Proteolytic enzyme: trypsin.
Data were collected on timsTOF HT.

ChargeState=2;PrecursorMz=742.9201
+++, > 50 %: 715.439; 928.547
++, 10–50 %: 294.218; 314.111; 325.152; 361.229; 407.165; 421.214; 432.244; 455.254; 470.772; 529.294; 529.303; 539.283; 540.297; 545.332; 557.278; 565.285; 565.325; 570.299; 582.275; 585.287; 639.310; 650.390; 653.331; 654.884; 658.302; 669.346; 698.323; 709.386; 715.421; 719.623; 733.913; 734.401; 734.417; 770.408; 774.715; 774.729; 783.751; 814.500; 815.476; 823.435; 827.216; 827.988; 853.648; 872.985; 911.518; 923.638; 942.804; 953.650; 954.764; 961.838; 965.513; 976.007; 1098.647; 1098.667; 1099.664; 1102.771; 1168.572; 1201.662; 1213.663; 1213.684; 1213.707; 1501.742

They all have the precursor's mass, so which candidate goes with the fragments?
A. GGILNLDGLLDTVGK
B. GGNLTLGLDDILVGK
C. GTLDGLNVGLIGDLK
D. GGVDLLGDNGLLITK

C, that is, GTLDGLNVGLIGDLK. Per candidate, the matched b and y ions number 1 for A, 0 for B, 8 for C and 0 for D.

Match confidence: 99%
Ions assigned: 432.24 (y4); 539.28 (b6-H2O); 545.33 (y5); 653.33 (b7-H2O); 654.88 (y13-H2O++); 715.44 (y7); 733.91 (prec-H2O++); 734.40 (prec-NH3++); 734.42 (prec-H2O++ isotope); 770.41 (b8); 814.50 (y8); 911.52 (y9-NH3); 928.55 (y9); 1098.65 (y11); 1213.68 (y12)